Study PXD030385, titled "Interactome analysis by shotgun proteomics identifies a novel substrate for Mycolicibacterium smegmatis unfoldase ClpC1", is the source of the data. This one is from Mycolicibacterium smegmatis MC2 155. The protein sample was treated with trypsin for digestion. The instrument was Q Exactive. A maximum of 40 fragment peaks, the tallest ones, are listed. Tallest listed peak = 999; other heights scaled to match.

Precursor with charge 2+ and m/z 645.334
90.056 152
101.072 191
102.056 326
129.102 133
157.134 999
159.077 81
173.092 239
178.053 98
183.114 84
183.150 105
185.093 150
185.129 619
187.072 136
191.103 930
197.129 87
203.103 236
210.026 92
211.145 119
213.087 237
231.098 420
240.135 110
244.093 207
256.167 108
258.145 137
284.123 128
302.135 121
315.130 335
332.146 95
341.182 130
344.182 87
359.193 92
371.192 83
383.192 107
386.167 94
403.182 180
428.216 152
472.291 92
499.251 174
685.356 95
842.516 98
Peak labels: 157.13 a2; 191.10 y2; 185.13 b2; 231.10 internal TE; 315.13 internal ADQ; 102.06 immonium E; 173.09 y2-H2O; 213.09 internal TE-H2O; 203.10 internal TE-CO; 244.09 internal DQ; 101.07 immonium Q; 403.18 y4-H2O; 499.25 b5; 428.22 internal IADQ; 90.06 y1; 258.15 internal TGV; 187.07 internal AD; 302.14 y3-H2O; 240.14 internal TGV-H2O; 256.17 b3; 332.15 internal TET; 359.19 internal TGVT; 371.19 b4; 159.08 internal TG
Peptide call: AIADQITGVTETA
Confidence: firm
Formula: C54H92N14O22
Calculated monoisotopic mass: 1288.6511 Da
Share of listed intensity explained: 79%
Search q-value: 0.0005
Protein match: Anion-transporting ATPase (MSMEI_6034, I7GFH8)
Location: 364-376
Order not fixed by the main ion series: A1-I2, I6-E11